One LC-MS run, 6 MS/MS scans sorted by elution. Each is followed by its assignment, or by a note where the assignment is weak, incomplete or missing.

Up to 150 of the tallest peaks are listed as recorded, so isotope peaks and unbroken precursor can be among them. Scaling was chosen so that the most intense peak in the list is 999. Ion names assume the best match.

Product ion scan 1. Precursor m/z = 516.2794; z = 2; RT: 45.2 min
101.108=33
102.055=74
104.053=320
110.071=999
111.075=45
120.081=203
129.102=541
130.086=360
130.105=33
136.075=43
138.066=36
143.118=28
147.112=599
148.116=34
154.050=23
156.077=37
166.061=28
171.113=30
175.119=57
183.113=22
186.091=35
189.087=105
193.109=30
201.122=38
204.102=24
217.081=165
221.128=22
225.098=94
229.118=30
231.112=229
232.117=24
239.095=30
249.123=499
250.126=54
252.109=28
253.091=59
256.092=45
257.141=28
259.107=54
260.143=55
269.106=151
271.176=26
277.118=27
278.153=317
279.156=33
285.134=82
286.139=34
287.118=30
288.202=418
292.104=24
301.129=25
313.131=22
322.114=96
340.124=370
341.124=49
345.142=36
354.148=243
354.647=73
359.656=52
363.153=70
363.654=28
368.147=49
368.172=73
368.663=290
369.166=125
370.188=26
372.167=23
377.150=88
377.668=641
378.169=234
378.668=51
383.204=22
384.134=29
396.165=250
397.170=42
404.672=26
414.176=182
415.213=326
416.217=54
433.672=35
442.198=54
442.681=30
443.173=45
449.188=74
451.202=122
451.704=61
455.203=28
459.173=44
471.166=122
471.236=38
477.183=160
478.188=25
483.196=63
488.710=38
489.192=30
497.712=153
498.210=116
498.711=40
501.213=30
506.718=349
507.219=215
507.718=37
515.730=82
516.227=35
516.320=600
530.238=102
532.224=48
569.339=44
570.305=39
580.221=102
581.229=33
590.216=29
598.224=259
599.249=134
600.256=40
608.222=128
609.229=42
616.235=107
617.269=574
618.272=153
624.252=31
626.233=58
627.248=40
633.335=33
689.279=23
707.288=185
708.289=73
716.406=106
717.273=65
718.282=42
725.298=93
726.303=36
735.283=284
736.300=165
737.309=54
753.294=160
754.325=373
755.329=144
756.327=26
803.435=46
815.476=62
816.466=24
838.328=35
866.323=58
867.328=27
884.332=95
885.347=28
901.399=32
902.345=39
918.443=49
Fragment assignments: nothing assigned
Proposed peptides: unidentified

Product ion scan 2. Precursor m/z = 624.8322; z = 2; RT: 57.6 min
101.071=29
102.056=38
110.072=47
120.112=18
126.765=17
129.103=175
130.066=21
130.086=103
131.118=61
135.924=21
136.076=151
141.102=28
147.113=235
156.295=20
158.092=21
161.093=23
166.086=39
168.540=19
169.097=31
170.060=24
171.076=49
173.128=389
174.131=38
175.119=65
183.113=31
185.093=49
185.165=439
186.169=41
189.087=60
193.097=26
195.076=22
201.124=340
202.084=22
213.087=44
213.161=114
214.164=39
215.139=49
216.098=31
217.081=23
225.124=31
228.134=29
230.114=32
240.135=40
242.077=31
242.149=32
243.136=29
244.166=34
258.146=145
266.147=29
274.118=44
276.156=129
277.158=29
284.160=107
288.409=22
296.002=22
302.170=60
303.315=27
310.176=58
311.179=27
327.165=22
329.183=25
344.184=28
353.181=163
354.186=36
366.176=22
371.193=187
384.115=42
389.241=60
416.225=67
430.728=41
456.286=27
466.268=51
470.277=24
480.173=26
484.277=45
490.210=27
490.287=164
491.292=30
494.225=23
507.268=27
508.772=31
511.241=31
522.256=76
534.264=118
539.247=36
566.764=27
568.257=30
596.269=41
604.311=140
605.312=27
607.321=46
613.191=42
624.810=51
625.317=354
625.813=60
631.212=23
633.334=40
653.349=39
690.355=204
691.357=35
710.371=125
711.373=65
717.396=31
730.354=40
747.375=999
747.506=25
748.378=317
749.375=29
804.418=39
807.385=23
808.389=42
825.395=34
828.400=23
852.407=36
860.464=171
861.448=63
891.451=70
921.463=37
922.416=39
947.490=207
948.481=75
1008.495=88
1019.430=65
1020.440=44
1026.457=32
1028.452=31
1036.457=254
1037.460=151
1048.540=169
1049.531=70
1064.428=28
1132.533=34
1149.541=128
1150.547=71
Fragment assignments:
158.092	y1-NH3
173.128	a2
174.131	a2 13C
175.119	y1
183.113	b2-H2O
201.124	b2
228.134	int. IGG
240.135	int. SIG-H2O
258.146	int. SIG
284.160	b3-H2O
302.170	b3
371.193	b4-H2O
484.277	b5-H2O
534.264	y5
633.334	y6
690.355	y7
691.357	y7 13C
730.354	y8-NH3
747.375	y8
748.378	y8 13C
749.375	y8 13C2
860.464	y9
947.490	y10
1048.540	y11
Proposed peptides:
#1 SLTSIGGVSNGTR | 99%
Calculated mass: 1247.6470 Da

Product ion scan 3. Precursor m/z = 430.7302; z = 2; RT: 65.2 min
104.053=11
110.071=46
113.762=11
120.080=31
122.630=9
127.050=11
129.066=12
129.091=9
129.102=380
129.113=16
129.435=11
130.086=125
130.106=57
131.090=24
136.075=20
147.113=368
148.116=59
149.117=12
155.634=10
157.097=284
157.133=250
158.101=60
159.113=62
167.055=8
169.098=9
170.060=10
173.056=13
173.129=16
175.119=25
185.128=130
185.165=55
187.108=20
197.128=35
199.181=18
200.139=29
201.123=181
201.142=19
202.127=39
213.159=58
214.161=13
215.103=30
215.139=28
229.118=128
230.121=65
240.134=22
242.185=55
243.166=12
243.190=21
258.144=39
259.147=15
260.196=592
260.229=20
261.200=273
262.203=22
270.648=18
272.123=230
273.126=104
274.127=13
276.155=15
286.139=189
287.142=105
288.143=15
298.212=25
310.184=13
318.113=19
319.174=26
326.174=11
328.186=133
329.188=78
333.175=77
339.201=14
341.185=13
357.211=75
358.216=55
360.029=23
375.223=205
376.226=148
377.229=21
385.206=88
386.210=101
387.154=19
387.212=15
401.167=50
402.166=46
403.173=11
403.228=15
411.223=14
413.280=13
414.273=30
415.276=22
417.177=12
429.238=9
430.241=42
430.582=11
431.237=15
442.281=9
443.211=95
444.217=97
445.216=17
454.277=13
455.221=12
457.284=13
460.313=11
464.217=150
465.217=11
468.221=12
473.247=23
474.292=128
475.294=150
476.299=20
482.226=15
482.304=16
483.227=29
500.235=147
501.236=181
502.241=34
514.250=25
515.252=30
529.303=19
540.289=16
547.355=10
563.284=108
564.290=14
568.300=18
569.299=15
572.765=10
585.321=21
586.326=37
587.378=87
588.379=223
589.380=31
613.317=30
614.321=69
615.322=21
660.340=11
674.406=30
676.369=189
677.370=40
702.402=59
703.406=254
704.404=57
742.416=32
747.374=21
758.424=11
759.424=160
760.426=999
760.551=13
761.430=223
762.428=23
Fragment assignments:
104.053	imm(M)
129.102	y1-H2O
130.086	y1-NH3
131.090	y1-NH3 13C
147.113	y1
148.116	y1 13C
149.117	y1 13C2
173.129	a2
201.123	b2
202.127	b2 13C
240.134	b3-H2O
242.185	y2-H2O
243.190	y2-H2O 13C
258.144	b3
259.147	b3 13C
260.196	y2
357.211	y3-H2O
375.223	y3
660.340	y6
747.374	y7
Proposed peptides:
#1 LSGMPDLK | 80%

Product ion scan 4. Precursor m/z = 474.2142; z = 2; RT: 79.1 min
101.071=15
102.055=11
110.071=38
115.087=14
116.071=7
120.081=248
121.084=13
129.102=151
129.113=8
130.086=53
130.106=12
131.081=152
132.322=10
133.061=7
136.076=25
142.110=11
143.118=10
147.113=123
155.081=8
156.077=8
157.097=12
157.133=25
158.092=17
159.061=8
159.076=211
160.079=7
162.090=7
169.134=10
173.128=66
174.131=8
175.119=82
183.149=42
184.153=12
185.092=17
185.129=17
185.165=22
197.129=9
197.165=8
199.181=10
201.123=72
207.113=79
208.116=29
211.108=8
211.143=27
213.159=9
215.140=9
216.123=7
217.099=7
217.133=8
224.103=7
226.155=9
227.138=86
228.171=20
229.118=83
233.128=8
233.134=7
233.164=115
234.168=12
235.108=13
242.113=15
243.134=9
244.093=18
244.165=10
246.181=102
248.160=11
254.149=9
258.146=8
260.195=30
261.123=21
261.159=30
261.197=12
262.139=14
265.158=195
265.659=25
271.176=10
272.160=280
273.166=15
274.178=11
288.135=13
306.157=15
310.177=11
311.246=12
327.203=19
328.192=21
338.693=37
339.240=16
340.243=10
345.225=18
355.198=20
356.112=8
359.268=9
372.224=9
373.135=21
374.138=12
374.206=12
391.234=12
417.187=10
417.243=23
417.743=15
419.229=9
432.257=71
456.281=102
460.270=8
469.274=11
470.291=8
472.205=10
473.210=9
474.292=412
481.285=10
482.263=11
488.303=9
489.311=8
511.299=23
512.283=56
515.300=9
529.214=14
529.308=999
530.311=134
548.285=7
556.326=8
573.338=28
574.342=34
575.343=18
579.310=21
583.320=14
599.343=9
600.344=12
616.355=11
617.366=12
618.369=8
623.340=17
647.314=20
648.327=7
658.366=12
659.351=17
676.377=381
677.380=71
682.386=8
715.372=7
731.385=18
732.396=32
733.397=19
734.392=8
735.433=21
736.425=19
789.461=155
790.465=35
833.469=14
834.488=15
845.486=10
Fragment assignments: nothing assigned
Proposed peptides: not identified

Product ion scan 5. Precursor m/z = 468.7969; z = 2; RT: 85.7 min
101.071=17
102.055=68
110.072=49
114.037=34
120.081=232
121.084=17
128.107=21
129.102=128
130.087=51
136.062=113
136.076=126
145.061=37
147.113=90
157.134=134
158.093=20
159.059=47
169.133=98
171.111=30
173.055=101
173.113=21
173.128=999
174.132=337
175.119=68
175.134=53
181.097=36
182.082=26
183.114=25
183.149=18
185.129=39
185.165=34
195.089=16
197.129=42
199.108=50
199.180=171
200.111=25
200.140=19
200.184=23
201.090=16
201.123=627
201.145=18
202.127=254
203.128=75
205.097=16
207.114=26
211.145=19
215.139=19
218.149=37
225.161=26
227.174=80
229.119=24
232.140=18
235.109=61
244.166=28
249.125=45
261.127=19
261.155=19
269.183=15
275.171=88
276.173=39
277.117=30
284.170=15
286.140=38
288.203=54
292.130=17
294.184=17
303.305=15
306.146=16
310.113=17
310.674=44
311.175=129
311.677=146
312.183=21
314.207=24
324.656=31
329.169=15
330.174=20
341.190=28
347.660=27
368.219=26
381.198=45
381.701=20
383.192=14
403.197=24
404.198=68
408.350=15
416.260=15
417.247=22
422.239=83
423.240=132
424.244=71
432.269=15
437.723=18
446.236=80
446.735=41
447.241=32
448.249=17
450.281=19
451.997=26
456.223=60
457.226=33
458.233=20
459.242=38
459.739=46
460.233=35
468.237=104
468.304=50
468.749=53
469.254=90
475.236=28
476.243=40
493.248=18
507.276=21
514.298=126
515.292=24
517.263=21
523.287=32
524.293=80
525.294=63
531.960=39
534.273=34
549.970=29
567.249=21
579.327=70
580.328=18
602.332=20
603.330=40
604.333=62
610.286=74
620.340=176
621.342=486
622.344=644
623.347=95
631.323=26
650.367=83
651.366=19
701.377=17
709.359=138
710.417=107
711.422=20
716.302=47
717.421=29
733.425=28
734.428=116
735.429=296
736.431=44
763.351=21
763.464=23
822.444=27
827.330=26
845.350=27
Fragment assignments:
102.055	imm(E)
158.093	y1-NH3
175.119	y1
199.180	a2
200.184	a2 13C
227.174	b2
288.203	y2
417.247	y3
514.298	y4
710.417	y6
711.422	y6 13C
Proposed peptides:
#1 ILPVPELR | 65%

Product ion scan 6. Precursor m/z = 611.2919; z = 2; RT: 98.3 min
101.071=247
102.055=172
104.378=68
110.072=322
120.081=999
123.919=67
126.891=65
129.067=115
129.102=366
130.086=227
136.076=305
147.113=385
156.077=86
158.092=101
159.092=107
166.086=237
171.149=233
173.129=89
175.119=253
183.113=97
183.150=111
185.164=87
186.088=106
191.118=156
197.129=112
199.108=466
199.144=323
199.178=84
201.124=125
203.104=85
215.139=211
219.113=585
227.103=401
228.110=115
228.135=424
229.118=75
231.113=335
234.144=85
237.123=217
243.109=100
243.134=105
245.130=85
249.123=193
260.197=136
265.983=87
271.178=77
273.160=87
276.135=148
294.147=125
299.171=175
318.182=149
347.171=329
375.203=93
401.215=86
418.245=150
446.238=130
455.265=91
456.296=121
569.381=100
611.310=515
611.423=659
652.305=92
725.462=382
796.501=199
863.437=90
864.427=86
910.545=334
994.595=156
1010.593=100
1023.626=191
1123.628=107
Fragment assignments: nothing assigned
Proposed peptides: not identified

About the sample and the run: The protease used was trypsin. MS/MS fragmentation: HCD.